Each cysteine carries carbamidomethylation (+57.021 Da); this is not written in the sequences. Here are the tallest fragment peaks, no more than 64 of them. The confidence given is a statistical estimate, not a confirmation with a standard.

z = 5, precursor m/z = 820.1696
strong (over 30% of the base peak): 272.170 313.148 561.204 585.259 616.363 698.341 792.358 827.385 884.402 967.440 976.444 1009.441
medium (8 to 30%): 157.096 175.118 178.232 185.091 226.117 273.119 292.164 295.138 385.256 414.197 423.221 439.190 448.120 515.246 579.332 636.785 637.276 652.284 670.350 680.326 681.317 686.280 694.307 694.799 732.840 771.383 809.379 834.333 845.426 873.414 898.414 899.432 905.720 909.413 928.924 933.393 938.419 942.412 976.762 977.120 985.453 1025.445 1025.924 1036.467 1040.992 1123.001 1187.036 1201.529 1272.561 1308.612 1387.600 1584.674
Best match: SPGASGQLEASSPSQGSVEYKPSPSPVDAGDS(ph)DHEGHIPR
ID confidence: near certain
Not ruled out: -
Modified residues: phosphorylation on S32
Elemental formula: C168H259N50O68P
Mass error: +0.8 ppm
Intensity explained: 63%
Cleavages seen: 15 of 39
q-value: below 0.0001
Protein's organism: Mus musculus
Observed mass: 4095.812 Da
Order taken from the database: S1-P2, G3-A4, S5-Q7, S12-P13, S14-K21, P22-S23, P24-D33, H34-E35, G36-H37
Peak annotations: 175.118 [y1]; 272.170 [y2]; 385.256 [y3]; 579.332 [y5]; 845.426 [y7]; 423.221 [y7++]; 933.393 [y17++]; 1025.445 [y19++]; 976.762 [y27+++]; 185.091 [b2]; 313.148 [b4]; 585.259 [b7]; 698.341 [b8]; 827.385 [b9]; 898.414 [b10]; 985.453 [b11]; 515.246 [y9-H3PO4++]; 1201.529 [y11-H3PO4]; 1272.561 [y12-H3PO4]; 636.785 [y12-H3PO4++]; 1387.600 [y13-H3PO4]; 694.307 [y13-H3PO4++]; 792.358 [y15-H3PO4++]; 884.402 [y17-H3PO4++]; 976.444 [y19-H3PO4++]; 295.138 [b4-H2O]; 439.190 [b6-H2O]; 680.326 [b8-H2O]; 681.317 [b8-NH3]; 809.379 [b9-H2O]; 967.440 [b11-H2O]; 157.096 [a2]; 670.350 [a8]; 226.117 [int(PGA)]; 273.119 [int(SGQ)]; 292.164 [int(YK)]

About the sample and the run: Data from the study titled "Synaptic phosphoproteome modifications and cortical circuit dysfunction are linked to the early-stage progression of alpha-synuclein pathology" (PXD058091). Organism of origin: Mus musculus. Recorded for this sample: strain: C57; material: sensorimotor cortex homogenate; treatment: alpha-synuclein preformed fibrils; time: 3 months post-injection; extract: phosphopeptide enrichment (PolyMAC). Cleaved with trypsin. Setup: Orbitrap Fusion Lumos, HCD.